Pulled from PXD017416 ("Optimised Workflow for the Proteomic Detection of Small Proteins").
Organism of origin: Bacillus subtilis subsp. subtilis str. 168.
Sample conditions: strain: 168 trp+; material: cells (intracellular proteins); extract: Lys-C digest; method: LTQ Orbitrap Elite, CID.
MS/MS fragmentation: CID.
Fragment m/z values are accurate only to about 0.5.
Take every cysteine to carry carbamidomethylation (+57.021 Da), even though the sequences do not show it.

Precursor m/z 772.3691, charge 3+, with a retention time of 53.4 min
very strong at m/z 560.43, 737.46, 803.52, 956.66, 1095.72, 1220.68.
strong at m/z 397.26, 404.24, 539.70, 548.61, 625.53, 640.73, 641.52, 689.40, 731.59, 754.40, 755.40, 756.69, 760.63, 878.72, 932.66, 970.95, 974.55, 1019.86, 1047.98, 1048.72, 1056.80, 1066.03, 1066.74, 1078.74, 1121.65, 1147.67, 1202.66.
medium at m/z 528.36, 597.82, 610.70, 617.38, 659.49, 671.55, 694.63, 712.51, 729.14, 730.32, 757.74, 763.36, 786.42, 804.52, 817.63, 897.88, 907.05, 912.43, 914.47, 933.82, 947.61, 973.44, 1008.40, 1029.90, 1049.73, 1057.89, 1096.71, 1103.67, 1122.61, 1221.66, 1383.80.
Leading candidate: no reliable match
Neutral mass: 2314.085 Da